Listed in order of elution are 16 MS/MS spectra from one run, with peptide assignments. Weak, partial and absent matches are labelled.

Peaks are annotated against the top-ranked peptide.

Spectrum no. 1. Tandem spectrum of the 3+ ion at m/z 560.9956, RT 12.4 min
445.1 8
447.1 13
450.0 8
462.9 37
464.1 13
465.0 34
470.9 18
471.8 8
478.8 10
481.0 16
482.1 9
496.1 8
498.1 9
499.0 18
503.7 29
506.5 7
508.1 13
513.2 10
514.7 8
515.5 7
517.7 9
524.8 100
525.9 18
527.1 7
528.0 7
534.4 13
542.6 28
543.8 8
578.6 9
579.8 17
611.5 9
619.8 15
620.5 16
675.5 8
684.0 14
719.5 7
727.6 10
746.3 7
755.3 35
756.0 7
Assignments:
- 727.6: y8
- 619.8: y13++
- 684.0: y14++
- 719.5: y15++
- 755.3: y16++
- 465.0: b15+++
Candidate sequences:
- TAAAKPAGK[Carbamidomethyl]TAAAKPAAK (prob. 0.25)
- TAAAK[Carbamidomethyl]PAGKTAAAKPAAK (prob. 0.10)

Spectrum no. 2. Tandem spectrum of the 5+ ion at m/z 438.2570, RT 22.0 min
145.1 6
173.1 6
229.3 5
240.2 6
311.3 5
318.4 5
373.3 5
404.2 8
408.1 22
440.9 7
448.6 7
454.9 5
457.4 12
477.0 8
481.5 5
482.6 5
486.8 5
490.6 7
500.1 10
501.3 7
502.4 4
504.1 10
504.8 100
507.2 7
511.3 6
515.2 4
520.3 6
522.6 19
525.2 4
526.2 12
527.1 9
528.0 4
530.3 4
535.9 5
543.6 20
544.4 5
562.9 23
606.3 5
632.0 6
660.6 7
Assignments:
- 457.4: y5
- 660.6: y14++
- 173.1: b2
- 373.3: b4
Candidate sequences:
- TAAEKPAAKPAAKPAAAK[Carbamidomethyl]PAAAK (prob. 0.20)
- TAAEKPAAK[Carbamidomethyl]PAAKPAAAKPAAAK (prob. 0.20)
- TAAEKPAAKPAAK[Carbamidomethyl]PAAAKPAAAK (prob. 0.15)
- TAAEK[Carbamidomethyl]PAAKPAAKPAAAKPAAAK (prob. 0.05)

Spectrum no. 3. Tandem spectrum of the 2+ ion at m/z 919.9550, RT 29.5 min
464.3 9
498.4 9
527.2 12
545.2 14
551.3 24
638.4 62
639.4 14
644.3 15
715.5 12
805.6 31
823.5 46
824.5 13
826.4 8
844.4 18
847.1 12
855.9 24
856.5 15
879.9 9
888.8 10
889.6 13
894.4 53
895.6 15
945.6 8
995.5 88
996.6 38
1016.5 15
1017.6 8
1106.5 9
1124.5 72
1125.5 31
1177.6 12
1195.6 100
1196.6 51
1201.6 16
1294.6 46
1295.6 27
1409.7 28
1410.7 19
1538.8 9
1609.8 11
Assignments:
- 464.3: y4
- 551.3: y5
- 638.4: y6
- 823.5: y7
- 894.4: y8
- 995.5: y9
- 498.4: y9++
- 1124.5: y10
- 1195.6: y11
- 1294.6: y12
- 1409.7: y13
- 1538.8: y14
- 1609.8: y15
- 805.6: y15++
- 855.9: y16++
- 545.2: b5
- 644.3: b6
- 715.5: b7
- 844.4: b8
- 945.6: b9
- 1016.5: b10
- 1201.6: b11
- 1106.5: y10-H2O
- 1177.6: y11-H2O
- 847.1: y16-H2O++
- 527.2: b5-H2O
- 826.4: b8-H2O
- 639.4: y6 isotope
- 824.5: y7 isotope
- 895.6: y8 isotope
- 996.6: y9 isotope
- 1017.6: b10 isotope
- 1125.5: y10 isotope
- 1196.6: y11 isotope
- 1295.6: y12 isotope
- 1410.7: y13 isotope
Candidate sequences:
- KTAEDVAETAK[Carbamidomethyl]SSTTSR (prob. 0.90)

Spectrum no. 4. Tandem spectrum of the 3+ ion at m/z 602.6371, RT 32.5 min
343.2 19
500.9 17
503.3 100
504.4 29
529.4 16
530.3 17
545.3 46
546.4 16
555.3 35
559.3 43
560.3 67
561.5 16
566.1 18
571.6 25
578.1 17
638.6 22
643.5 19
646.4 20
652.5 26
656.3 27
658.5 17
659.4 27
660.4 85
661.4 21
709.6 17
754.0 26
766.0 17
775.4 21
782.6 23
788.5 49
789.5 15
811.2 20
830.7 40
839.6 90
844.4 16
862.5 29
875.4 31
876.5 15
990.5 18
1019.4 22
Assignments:
- 503.3: y5
- 788.5: y7
- 875.4: y8
- 1019.4: y10
- 782.6: y14++
- 839.6: y15++
- 560.3: y15+++
- 530.3: b4
- 658.5: b5
- 844.4: b7
- 652.5: b11++
- 709.6: b13++
- 766.0: b14++
- 830.7: b15++
- 500.9: b9-H2O++
- 643.5: b11-H2O++
- 504.4: y5 isotope
- 789.5: y7 isotope
- 876.5: y8 isotope
Candidate sequences:
- KNTE[Carbamidomethyl]KEGSSWVGGIEK (prob. 0.30)
- [Carbamidomethyl]-KNTEKEGSSWVGGIEK (prob. 0.25)
- K[Carbamidomethyl]NTEKEGSSWVGGIEK (prob. 0.10)

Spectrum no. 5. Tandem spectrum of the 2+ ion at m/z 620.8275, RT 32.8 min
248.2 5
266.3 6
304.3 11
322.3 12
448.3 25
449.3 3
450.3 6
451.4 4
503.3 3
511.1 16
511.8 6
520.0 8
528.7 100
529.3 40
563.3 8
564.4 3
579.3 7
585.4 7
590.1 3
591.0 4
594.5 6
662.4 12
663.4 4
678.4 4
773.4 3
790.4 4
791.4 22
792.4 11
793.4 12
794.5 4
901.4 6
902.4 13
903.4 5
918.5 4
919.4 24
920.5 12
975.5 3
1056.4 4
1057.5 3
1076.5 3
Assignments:
- 248.2: y2
- 448.3: y4
- 563.3: y5
- 662.4: y6
- 791.4: y7
- 919.4: y8
- 1056.4: y9
- 528.7: y9++
- 585.4: y10++
- 322.3: b3
- 450.3: b4
- 579.3: b5
- 678.4: b6
- 793.4: b7
- 773.4: y7-H2O
- 901.4: y8-H2O
- 902.4: y8-NH3
- 520.0: y9-H2O++
- 304.3: b3-H2O
- 975.5: b9-H2O
- 1076.5: b10-H2O
- 449.3: y4 isotope
- 564.4: y5 isotope
- 663.4: y6 isotope
- 792.4: y7 isotope
- 794.5: b7 isotope
- 903.4: y8-NH3 isotope
- 920.5: y8 isotope
- 1057.5: y9 isotope
Candidate sequences:
- ALHQQ[Deamidated]VDSLTK (prob. 0.90)
- ALHQ[Deamidated]QVDSLTK (prob. 0.10)

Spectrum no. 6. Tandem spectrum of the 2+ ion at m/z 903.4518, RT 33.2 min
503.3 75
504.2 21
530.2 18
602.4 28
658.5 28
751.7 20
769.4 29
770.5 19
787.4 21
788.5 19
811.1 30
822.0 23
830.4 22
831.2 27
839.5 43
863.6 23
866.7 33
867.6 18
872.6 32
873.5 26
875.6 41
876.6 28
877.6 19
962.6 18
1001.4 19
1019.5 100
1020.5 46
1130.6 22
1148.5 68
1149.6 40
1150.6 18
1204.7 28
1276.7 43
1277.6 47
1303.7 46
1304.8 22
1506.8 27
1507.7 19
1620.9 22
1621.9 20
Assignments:
- 503.3: y5
- 602.4: y6
- 875.6: y8
- 962.6: y9
- 1019.5: y10
- 1148.5: y11
- 1276.7: y12
- 1506.8: y14
- 1620.9: y15
- 811.1: y15++
- 530.2: b4
- 658.5: b5
- 787.4: b6
- 1204.7: b10
- 1303.7: b11
- 830.4: b15++
- 1130.6: y11-H2O
- 769.4: b6-H2O
- 1001.4: b9-NH3 or y10-H2O
- 504.2: y5 isotope
- 876.6: y8 isotope
- 1020.5: y10 isotope
- 1149.6: y11 isotope
- 1304.8: b11 isotope
- 1507.7: y14 isotope
- 1621.9: y15 isotope
Candidate sequences:
- [Carbamidomethyl]-KNTEKEGSSWVGGIEK (prob. 0.65)
- K[Carbamidomethyl]NTEKEGSSWVGGIEK (prob. 0.20)

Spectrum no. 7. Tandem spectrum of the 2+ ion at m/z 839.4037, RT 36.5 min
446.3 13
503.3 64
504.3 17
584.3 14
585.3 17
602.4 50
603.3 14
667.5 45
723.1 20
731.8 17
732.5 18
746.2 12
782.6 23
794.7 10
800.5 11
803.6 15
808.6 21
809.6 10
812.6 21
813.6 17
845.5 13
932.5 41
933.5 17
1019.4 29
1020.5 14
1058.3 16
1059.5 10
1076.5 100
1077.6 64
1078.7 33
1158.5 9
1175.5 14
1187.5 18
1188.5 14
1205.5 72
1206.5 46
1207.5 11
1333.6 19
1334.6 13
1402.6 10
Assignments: none
Candidate sequences: unidentified

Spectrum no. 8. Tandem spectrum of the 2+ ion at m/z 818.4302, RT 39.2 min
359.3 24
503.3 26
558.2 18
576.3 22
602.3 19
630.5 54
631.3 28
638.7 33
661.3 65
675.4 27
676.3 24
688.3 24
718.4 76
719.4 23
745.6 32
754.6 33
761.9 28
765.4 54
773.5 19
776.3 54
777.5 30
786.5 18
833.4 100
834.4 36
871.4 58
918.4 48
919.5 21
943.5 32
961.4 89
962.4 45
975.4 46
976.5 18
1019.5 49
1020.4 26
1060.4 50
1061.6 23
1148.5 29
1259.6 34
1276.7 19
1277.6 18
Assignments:
- 661.3: y5
- 718.4: y6
- 833.4: y7
- 961.4: y8
- 1060.4: y9
- 688.3: y12++
- 761.9: y13++
- 576.3: b5
- 675.4: b6
- 918.4: b8
- 975.4: b9
- 745.6: b13++
- 558.2: b5-H2O
- 786.5: b7-NH3
- 719.4: y6 isotope
- 834.4: y7 isotope
- 919.5: b8 isotope
- 962.4: y8 isotope
- 976.5: b9 isotope
- 1061.6: y9 isotope
Candidate sequences:
- LFDSLVKDGE[Carbamidomethyl]KAEK (prob. 0.20)
- LFDSLVKDGEKAE[Carbamidomethyl]K (prob. 0.20)
- LFDSLVKDGEK[Carbamidomethyl]AEK (prob. 0.20)
- LFDSLVK[Carbamidomethyl]DGEKAEK (prob. 0.05)

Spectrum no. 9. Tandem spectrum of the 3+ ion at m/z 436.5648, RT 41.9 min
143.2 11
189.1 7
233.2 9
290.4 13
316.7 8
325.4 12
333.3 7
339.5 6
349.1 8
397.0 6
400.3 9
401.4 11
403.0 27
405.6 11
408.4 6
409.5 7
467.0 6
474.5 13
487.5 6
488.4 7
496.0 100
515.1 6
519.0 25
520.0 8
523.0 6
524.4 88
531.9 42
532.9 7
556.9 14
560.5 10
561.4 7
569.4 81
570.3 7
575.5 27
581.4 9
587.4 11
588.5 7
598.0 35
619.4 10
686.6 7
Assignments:
- 333.3: y3
- 467.0: y8++
- 524.4: y9++
- 598.0: y10++
- 488.4: b8++
- 581.4: b10++
- 233.2: a2
Candidate sequences:
- LFDSLVK[Carbamidomethyl]DGEK (prob. 0.20)
- LFDSLVKDGE[Carbamidomethyl]K (prob. 0.20)
- LFDSLVKD[Carbamidomethyl]GEK (prob. 0.15)
- LFD[Carbamidomethyl]SLVKDGEK (prob. 0.05)

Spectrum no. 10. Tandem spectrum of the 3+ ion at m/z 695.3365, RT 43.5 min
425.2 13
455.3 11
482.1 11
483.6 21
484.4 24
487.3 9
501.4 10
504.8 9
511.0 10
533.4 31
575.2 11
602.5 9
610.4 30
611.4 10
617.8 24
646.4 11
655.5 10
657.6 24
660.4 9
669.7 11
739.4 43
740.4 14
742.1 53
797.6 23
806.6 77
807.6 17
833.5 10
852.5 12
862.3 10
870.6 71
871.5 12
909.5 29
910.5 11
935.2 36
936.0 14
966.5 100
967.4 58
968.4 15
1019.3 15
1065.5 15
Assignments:
- 425.2: y3
- 610.4: y4
- 739.4: y5
- 852.5: y6
- 909.5: y7
- 966.5: y8
- 1065.5: y9
- 533.4: y9++
- 742.1: y13++
- 806.6: y14++
- 870.6: y15++
- 935.2: y16++
- 657.6: y17+++
- 833.5: b8
- 797.6: y14-H2O++
- 501.4: b9-H2O++
- 455.3: y7++ or b4-H2O
- 611.4: y4 isotope
- 740.4: y5 isotope
- 910.5: y7 isotope
- 967.4: y8 isotope
Candidate sequences:
- NTEKEGSSWVGGIEK[Carbamidomethyl]YSR (prob. 0.65)
- NTEKEGSSWVGGIE[Carbamidomethyl]KYSR (prob. 0.05)

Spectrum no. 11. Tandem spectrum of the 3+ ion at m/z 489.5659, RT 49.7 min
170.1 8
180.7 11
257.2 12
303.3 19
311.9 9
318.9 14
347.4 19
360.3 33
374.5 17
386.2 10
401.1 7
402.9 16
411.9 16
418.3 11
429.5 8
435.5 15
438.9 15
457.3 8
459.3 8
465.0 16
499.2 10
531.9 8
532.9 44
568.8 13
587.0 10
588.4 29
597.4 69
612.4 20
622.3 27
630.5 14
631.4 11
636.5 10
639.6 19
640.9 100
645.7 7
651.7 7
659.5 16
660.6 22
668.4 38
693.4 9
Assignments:
- 360.3: y2
- 180.7: y2++
- 622.3: y4
- 693.4: y5
- 347.4: y5++
- 411.9: y6++
- 532.9: y8++
- 597.4: y9++
- 640.9: y10++
- 457.3: y3-H2O
- 311.9: y4++ or y7-H2O+++
Candidate sequences:
- WSELEEAFDK[Carbamidomethyl]R (prob. 0.50)
- WSELEEAFD[Carbamidomethyl]KR (prob. 0.15)

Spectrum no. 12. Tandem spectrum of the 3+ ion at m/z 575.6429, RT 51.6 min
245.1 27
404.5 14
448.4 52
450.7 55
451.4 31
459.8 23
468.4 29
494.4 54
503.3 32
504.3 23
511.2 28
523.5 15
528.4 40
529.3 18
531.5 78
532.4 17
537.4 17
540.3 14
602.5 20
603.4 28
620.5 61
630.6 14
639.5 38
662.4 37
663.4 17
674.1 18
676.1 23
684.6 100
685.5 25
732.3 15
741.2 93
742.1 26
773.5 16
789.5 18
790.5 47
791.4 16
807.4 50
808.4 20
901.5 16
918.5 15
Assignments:
- 448.4: y4
- 662.4: y6
- 790.5: y7
- 918.5: y8
- 528.4: y9++
- 620.5: y11++
- 684.6: y12++
- 741.2: y13++
- 494.4: y13+++
- 537.4: y14+++
- 245.1: b2
- 807.4: b7
- 404.5: b7++
- 468.4: b8++
- 639.5: b11++
- 773.5: y7-NH3
- 540.3: b5-NH3
- 523.5: b9-H2O++
- 630.6: b11-H2O++
- 663.4: y6 isotope
- 791.4: y7 isotope
- 808.4: b7 isotope
Candidate sequences:
- N[Deamidated]EIKALHQQVDSLTK (prob. 0.95)

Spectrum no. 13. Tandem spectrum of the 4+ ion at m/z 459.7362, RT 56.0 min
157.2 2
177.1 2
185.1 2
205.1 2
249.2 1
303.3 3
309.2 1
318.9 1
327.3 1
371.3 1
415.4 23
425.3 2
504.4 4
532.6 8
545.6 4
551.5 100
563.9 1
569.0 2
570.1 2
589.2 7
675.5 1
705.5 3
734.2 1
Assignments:
- 303.3: y2
- 504.4: y8++
- 705.5: y11++
- 532.6: y12+++
- 551.5: y13+++
- 589.2: y14+++
- 415.4: b7++
Candidate sequences:
- ALGK[Carbamidomethyl]WSELEEAFDKR (prob. 0.35)
- [Carbamidomethyl]-ALGKWSELEEAFDKR (prob. 0.15)
- ALGKWSE[Carbamidomethyl]LEEAFDKR (prob. 0.15)

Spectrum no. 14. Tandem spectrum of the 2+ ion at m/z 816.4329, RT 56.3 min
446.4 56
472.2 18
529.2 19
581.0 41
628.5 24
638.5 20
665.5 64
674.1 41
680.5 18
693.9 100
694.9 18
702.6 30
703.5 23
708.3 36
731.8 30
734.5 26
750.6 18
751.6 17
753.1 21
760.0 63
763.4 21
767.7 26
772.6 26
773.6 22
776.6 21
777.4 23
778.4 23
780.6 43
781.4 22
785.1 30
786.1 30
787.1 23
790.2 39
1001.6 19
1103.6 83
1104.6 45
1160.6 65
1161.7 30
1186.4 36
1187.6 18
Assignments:
- 446.4: y4
- 708.3: y6
- 1103.6: y9
- 1160.6: y10
- 581.0: y10++
- 638.5: y11++
- 702.6: y12++
- 760.0: y13++
- 472.2: b4
- 529.2: b5
- 1186.4: b10
- 693.9: b12++
- 1104.6: y9 isotope
- 1161.7: y10 isotope
- 1187.6: b10 isotope
Candidate sequences:
- IDQDGPK[Carbamidomethyl]LFDSLVK (prob. 0.70)

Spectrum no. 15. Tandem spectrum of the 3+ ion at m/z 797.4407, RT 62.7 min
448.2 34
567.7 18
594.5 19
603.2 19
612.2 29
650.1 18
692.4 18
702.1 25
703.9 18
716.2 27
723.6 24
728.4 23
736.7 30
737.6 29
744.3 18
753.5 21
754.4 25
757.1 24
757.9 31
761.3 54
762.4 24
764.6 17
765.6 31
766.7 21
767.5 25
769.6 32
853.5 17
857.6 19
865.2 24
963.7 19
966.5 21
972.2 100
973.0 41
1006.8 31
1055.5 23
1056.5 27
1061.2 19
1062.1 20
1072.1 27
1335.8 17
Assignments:
- 448.2: y4
- 1055.5: y9
- 769.6: y13++
- 594.5: y15+++
- 1061.2: y18++
- 853.5: b8
- 966.5: b9
- 1335.8: b12
- 736.7: b13++
- 865.2: b15++
- 972.2: b17++
- 1072.1: b19++
- 703.9: y12-H2O++
- 1006.8: b18-H2O++
Candidate sequences:
- LGVPSRNEIK[Carbamidomethyl]ALHQQVDSLTK (prob. 0.35)

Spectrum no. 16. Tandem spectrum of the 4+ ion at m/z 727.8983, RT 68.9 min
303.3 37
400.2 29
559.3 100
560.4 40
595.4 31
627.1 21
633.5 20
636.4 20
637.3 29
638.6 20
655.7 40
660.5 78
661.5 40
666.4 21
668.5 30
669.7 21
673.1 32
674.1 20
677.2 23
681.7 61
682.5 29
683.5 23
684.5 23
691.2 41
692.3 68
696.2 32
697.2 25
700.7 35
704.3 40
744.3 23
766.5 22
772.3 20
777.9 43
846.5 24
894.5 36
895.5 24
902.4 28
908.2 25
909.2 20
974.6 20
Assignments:
- 559.3: y5
- 660.5: y6
- 846.5: y8
- 974.6: y10
- 777.9: y22+++
- 677.2: y19+++ or b6
- 908.2: y17++ or b16-H2O++
- 560.4: y5 isotope
- 661.5: y6 isotope
Candidate sequences:
- ALHQQVDSLTKQIEKLTGASVTPISSR picked at isotope +1 (prob. 0.35)
- ALHQQVDSLTKQ[Deamidated]IEKLTGASVTPISSR (prob. 0.15)
- ALHQ[Deamidated]QVDSLTKQIEKLTGASVTPISSR (prob. 0.10)
- ALHQQ[Deamidated]VDSLTKQIEKLTGASVTPISSR (prob. 0.10)

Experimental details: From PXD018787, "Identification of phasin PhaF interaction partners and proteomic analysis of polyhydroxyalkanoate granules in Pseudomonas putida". Species: Pseudomonas putida KT2440. Pull-down eluates or isolated PHA granules run briefly on SDS-PAGE, two gel slices trypsin-digested; nanoLC on Acclaim PepMap C18 (110 min gradient), LTQ-Orbitrap Velos positive mode, top-15 CID. The sample: strain: KT2440; material: soluble cell lysate, Ni-Sepharose eluate; treatment: His6-PhaF bait pull-down; medium: M63 nitrogen-limited minimal medium with 15 mM sodium octanoate; time: 24 hours; extract: Ni-Sepharose affinity elution. Protease used: trypsin. Fragmentation was carried out by CID, with LTQ Orbitrap Velos as the instrument. Fragment m/z values are accurate only to about 0.5.